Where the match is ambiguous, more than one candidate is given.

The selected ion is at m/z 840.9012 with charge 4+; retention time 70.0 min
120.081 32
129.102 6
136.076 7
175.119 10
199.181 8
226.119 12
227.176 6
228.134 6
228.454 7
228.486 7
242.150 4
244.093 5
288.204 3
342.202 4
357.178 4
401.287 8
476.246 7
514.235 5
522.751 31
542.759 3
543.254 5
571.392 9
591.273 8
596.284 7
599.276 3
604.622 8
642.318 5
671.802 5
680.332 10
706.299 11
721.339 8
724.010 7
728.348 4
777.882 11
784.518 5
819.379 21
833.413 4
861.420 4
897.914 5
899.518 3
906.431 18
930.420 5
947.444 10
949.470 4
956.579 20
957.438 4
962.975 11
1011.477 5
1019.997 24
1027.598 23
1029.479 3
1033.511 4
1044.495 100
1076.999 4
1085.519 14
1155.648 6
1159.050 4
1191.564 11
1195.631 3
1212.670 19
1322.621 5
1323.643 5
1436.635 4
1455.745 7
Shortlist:
- RQEEFEHKEEVLQELNMFPQLDDEATR: 0.99
Modified residues: none
Calculated mass: 3359.5728 Da
Error: +0.9 ppm
Intensity explained: 66%
Backbone bonds with an ion: 15 of 26
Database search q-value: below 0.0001
Neutral mass: 3359.576 Da
Order taken from the database: R1-E4, F5-K8, Q13-E14, Q20-L21, E24-T26
Fragment ions: 175.119 y1, 476.246 y4, 591.273 y5, 706.299 y6, 947.444 y8, 1044.495 y9, 522.751 y9^2+, 1191.564 y10, 596.284 y10^2+, 1436.635 y12, 543.254 b4, 542.759 b8^2+, 671.802 b10^2+, 721.339 b11^2+, 777.882 b12^2+, 906.431 b14^2+, 604.622 b14^3+, 962.975 b15^2+, 642.318 b15^3+, 1019.997 b16^2+, 680.332 b16^3+, 1085.519 b17^2+, 724.010 b17^3+, 1159.050 b18^2+, 930.420 y8-NH3, 514.235 y9-NH3^2+, 897.914 b14-NH3^2+, 1011.477 b16-NH3^2+, 1076.999 b17-NH3^2+, 226.119 PQ internal, 228.134 LN internal, 242.150 LQ internal, 342.202 EVL internal, 357.178 ELN internal, 120.081 immonium F

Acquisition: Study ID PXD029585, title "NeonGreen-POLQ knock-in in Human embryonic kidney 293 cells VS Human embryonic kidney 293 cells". Taxonomy: Homo sapiens. Experimental condition: strain: HEK-293T; material: nuclear extract; extract: mNeonGreen-Trap immunoprecipitation. Proteolysis was carried out with trypsin. The fragmentation method was HCD, and the measurements were made on Orbitrap Exploris 480.